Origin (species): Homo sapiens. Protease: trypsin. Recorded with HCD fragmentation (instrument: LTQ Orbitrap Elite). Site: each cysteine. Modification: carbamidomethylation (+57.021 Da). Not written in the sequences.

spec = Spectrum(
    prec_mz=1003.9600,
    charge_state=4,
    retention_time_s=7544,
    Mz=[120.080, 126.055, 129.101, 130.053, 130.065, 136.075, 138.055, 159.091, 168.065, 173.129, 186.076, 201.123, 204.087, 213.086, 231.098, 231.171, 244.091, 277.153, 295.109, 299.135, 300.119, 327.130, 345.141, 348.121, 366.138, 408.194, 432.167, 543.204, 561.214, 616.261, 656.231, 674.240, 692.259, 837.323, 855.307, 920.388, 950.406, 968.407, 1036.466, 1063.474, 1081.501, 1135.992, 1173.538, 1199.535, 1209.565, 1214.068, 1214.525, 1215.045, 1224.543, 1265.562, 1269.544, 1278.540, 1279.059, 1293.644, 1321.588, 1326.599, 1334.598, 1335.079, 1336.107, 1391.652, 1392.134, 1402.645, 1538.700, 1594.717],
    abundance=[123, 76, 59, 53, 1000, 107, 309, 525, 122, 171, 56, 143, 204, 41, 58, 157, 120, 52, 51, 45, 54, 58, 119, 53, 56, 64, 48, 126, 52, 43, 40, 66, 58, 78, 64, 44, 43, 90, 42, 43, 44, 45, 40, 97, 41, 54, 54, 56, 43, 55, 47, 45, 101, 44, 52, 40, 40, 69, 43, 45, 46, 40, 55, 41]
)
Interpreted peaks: y_2 (231.171), y_24²⁺ (1402.645), b_3 (244.091), b_4 (345.141), b_5 (432.167), b_6 (561.214), b_7 (692.259), b_8 (855.307), b_9 (968.407), b_10 (1081.501), b_11 (1209.565), b_4-H2O (327.130), b_6-H2O (543.204), b_7-H2O (674.240), b_8-H2O (837.323), b_9-H2O (950.406), b_10-H2O (1063.474), int. PDS (300.119), int. SEM (348.121), int. MYL (408.194), Y immonium (136.075), W immonium (159.091)
Interpretation: GGETSEMYLIQPDSSVKPYRVYCDM(+15.99)NTENGGWTVI
Posterior probability: 0.65
Not ruled out: GGETSEMYLIQPDSSVKPYRVYCDMNTENGGW(+15.99)TVI (prob. 0.15)
The peaks do not settle the modification site.
Precursor neutral mass: 4011.811 Da